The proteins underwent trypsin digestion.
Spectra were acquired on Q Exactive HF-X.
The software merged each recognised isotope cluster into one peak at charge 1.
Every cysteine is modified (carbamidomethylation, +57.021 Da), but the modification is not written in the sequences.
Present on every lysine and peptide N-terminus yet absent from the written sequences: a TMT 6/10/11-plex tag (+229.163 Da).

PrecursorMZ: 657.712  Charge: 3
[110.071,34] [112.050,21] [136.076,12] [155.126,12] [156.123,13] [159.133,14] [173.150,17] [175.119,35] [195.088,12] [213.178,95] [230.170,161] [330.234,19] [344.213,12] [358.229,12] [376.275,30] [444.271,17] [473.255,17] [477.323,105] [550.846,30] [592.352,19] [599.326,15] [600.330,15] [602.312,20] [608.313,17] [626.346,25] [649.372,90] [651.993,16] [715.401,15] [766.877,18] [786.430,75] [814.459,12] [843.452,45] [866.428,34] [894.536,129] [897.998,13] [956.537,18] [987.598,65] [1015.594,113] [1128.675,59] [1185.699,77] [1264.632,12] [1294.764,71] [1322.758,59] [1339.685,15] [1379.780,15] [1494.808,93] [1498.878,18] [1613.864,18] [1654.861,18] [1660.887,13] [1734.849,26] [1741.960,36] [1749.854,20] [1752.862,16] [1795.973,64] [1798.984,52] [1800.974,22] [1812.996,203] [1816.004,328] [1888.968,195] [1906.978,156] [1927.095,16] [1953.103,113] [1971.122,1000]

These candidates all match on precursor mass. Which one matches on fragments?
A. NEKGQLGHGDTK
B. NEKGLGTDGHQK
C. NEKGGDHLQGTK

A, i.e. NEKGQLGHGDTK.

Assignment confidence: 0.99
Annotated peaks: y1 (376.28), y2 (477.32), y3 (592.35), y4 (649.37), y5 (786.43), y6 (843.45), y7 (956.54), y10 (1498.88), y11(2+) (814.46), b1 (344.21), b2 (473.26), b4(2+) (444.27), b5 (1015.59), b6 (1128.68), b7 (1185.70), b8 (1322.76), b9 (1379.78), b10 (1494.81), a5 (987.60), a8 (1294.76), p (1971.12), imm. H (110.07), cleaved tag (230.17)